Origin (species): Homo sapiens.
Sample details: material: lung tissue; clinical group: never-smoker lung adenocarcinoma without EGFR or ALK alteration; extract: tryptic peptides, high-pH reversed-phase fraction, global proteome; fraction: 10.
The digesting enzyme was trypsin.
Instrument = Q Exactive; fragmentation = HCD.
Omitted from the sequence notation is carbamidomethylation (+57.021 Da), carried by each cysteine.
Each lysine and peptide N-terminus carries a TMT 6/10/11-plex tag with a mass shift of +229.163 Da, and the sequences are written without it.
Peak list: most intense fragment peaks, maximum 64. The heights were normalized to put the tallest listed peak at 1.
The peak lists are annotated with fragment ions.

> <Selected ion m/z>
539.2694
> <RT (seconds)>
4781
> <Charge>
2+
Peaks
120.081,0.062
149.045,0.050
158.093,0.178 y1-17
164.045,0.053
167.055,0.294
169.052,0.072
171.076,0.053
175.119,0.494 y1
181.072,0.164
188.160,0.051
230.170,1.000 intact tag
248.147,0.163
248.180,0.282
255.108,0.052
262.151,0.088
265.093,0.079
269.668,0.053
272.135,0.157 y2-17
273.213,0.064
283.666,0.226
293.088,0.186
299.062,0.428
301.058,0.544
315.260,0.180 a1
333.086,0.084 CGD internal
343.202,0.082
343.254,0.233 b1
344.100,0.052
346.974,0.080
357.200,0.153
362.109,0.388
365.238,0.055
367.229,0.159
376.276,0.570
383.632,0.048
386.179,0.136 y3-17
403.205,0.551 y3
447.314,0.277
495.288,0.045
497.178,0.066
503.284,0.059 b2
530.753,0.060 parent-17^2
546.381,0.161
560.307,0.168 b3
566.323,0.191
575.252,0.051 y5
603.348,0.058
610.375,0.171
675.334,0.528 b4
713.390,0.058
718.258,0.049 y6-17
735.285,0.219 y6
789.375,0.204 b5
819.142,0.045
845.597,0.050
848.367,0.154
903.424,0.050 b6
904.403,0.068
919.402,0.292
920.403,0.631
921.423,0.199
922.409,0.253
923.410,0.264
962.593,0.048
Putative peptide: LCGDNNR (prob. 99%)
Modified residues: only the fixed ones
Chemical formula: C39[13C]4H73N14[15N]O15S
Calculated monoisotopic mass: 1076.5236 Da
Precursor error: +0.6 ppm
Bonds covered: 6 of 6
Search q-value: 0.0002
Taxon: Homo sapiens
Measured neutral mass: 1076.524 Da
Order not fixed by the main ion series: none